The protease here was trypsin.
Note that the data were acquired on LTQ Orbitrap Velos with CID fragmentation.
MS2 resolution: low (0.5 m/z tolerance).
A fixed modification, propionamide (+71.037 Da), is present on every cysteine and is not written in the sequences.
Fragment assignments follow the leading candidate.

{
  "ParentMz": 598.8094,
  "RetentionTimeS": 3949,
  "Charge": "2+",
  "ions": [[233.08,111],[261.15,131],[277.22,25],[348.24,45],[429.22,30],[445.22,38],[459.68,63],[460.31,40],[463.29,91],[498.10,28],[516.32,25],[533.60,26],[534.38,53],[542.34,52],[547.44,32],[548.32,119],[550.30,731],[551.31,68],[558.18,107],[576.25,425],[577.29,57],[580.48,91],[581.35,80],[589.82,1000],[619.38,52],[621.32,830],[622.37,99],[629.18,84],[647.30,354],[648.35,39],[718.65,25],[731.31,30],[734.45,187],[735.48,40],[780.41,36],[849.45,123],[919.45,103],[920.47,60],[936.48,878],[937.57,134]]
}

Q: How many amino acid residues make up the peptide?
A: The peptide is 10 residues long.

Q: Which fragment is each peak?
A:
233.08: a2
261.15: b2
348.24: b3
445.22: b4-H2O
463.29: b4
542.34: y9^2
548.32: a5
550.30: y4
551.31: y4 13C
576.25: b5
577.29: b5 13C
589.82: parent-H2O^2
619.38: a6
621.32: y5
622.37: y5 13C
647.30: b6
648.35: b6 13C
734.45: y6
735.48: y6 13C
849.45: y7
919.45: y8-NH3
920.47: y8-NH3 13C
936.48: y8
937.57: y8 13C

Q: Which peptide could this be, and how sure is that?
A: LFSDIAPMFR (confident)

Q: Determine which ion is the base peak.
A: That peak, m/z 589.82, is parent-H2O^2: the whole peptide after loss of water.

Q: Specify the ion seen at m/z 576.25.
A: m/z 576.25 is identified as b5, representing the first 5 residues (LFSDI), charge 1+.

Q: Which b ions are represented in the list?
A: b2, b3, b4, b5 and b6.